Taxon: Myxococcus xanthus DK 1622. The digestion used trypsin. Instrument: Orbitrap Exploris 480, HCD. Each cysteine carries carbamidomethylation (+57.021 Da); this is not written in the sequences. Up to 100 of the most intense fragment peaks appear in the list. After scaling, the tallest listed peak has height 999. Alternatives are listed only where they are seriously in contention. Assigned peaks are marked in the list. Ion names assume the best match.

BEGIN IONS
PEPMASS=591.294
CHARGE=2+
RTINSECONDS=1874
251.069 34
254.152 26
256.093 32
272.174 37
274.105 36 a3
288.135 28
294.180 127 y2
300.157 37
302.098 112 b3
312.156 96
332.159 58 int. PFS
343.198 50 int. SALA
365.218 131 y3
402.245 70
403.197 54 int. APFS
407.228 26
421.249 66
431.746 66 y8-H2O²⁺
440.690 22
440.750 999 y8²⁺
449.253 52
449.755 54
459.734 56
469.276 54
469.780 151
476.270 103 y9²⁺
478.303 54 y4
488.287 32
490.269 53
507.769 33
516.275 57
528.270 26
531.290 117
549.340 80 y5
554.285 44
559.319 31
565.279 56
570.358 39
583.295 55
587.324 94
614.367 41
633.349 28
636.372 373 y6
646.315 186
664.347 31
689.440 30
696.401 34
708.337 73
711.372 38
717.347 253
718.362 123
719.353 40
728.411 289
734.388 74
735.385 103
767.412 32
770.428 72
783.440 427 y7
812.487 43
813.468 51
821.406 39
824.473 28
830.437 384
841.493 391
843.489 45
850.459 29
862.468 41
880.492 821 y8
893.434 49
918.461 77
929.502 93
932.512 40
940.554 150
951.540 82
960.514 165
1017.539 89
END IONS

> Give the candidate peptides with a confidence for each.
1. DDAPFSALAFK (prob. 0.99)
Probable co-eluting peptide: KGPIFANIVLADEINR, charge 3, m/z 590.67; its peaks: y3 402.245, y4 531.290, b6 614.367, y5 646.315, b7 728.411, y7 830.437, b8 841.493, y8 929.502